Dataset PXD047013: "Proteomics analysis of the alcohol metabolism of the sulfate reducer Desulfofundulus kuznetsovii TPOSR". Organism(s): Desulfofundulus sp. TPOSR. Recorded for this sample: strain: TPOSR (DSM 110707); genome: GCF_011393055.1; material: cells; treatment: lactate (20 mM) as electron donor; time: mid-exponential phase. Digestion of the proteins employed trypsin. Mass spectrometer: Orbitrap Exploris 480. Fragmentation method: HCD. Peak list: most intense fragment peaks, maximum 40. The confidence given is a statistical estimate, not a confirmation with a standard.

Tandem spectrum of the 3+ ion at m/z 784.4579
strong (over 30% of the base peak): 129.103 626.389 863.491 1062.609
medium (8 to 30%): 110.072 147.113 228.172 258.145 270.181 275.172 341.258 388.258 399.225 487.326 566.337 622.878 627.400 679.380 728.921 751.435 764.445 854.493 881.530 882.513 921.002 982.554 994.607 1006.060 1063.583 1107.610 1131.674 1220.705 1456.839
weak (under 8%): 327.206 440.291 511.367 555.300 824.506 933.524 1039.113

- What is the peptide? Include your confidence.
  VKLGLDPTAPDIHLGHTVVLQK (99%)

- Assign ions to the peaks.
  110.072 [immonium H], 129.103 [y1-H2O+], 147.113 [y1+], 228.172 [b2+], 258.145 [y2-NH3+], 275.172 [y2+], 341.258 [b3+], 388.258 [y3+], 399.225 [internal LGLD], 440.291 [internal VVLQ], 487.326 [y4+], 511.367 [b5+], 566.337 [y10++], 622.878 [y11++], 626.389 [b6+], 679.380 [b13++], 728.921 [y13++], 751.435 [y21+++], 764.445 [b15++], 824.506 [y7+], 854.493 [y16-H2O++], 863.491 [y16++], 881.530 [y8+], 921.002 [y17++], 982.554 [b19++], 994.607 [y9+], 1006.060 [y19++], 1039.113 [b20++], 1062.609 [y20++], 1107.610 [b11+], 1131.674 [y10+], 1220.705 [b12+], 1456.839 [y13+]